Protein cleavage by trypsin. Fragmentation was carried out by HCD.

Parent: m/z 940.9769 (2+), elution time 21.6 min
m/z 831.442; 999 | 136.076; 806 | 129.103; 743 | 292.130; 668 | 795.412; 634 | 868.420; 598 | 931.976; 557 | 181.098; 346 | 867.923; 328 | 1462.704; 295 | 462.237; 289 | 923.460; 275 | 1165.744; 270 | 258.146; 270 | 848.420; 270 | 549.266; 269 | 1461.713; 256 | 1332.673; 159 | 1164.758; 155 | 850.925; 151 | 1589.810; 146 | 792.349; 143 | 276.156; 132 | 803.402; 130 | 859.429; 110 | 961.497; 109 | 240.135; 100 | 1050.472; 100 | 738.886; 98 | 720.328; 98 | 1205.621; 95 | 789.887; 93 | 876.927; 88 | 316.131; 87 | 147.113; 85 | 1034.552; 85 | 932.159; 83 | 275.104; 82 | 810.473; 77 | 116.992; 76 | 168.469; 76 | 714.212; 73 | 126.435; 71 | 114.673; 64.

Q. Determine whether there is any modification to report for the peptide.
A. Modifications to report: none.

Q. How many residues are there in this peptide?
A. Length: 14 residues.

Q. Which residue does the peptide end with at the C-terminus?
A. Lysine (K).

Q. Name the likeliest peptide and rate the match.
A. YQKEQDKLKEEWEK
Confidence in the match: 0.99

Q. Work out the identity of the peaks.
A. 129.103 is y1-H2O, 136.076 is imm. Y, 147.113 is y1, 258.146 is y2-H2O, 275.104 is b2-NH3, 276.156 is y2, 292.130 is b2, 316.131 is internal EW, 462.237 is y3, 549.266 is b4, 720.328 is y5, 792.349 is b6, 795.412 is y12²⁺, 803.402 is b12²⁺, 848.420 is y6, 850.925 is y13-NH3²⁺, 859.429 is y13²⁺, 867.923 is b13²⁺, 868.420 is b13²⁺ isotope, 931.976 is parent-H2O²⁺, 961.497 is y7, 1332.673 is y10, 1461.713 is y11, 1462.704 is y11 isotope, 1589.810 is y12

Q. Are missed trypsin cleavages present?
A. After K3, K7 and K9; 3 in total.

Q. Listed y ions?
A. y1, y2, y3, y5, y6, y7, y10, y11, y12 and y13.

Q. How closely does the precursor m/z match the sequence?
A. The m/z calculates to 940.9731, so the error is +4.1 ppm.

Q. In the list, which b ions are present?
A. b2, b4, b6, b12 and b13.